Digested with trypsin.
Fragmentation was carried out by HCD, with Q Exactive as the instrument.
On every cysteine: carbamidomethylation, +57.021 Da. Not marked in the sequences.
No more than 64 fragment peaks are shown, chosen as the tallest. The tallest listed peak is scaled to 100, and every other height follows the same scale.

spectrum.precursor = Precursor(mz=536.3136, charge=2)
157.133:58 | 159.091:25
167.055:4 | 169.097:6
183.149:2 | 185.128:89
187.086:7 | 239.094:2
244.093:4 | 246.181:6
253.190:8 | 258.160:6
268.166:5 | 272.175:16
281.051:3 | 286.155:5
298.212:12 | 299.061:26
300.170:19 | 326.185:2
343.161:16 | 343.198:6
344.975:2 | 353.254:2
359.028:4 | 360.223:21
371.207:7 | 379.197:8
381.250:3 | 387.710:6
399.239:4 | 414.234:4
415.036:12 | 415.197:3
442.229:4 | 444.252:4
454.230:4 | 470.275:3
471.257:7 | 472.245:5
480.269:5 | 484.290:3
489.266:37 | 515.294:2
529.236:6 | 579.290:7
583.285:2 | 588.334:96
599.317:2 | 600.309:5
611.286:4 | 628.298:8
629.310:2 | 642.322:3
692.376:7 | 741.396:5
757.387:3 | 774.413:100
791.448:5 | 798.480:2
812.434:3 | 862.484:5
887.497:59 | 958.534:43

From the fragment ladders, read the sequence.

In neutral form, the 2+ precursor at m/z 536.3136 has a mass of 1070.613 Da.

Reading from the C-terminal end, the y series starts at water plus a proton (19.018):
y2 246.181: +227.163 = perhaps K + V (order unknown)
y3 360.223: +114.042 = N
y4 489.266: +129.043 = E
y5 588.334: +99.068 = V
y6 774.413: +186.079 = W
y7 887.497: +113.084 = L/I
y8 958.534: +71.037 = A
Delta (MH+ - last y): 113.09 = L/I

b series, reading in from the N-terminus, initial value a proton (1.007):
b2 185.128: +184.121 = perhaps A + L/I (order unknown)
b3 298.212: +113.084 = L/I
b4 484.290: +186.078 = W

Together the steps give LALWVEN[227.163], with each open stretch written as its mass. Any L could be I.

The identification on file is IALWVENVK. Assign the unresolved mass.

The gap of 227.163 is VK, calculated 227.163.
Peptide mass: 1070.612 Da (calculated).

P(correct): 99%
Ion assignments: 246.181 is y2+, 360.223 is y3+, 489.266 is y4+, 588.334 is y5+, 774.413 is y6+, 387.710 is y6++, 887.497 is y7+, 444.252 is y7++, 958.534 is y8+, 185.128 is b2+, 298.212 is b3+, 484.290 is b4+, 343.198 is y3-NH3+, 471.257 is y4-H2O+, 286.155 is y5-NH3++, 757.387 is y6-NH3+, 379.197 is y6-NH3++, 157.133 is a2+, 244.093 is EN internal, 272.175 is LW-CO internal, 300.170 is LW internal, 343.161 is VEN internal, 371.207 is ALW internal, 399.239 is LWV internal, 415.197 is WVE internal, 442.229 is VENV internal, 470.275 is ALWV internal, 529.236 is WVEN internal, 159.091 is W immonium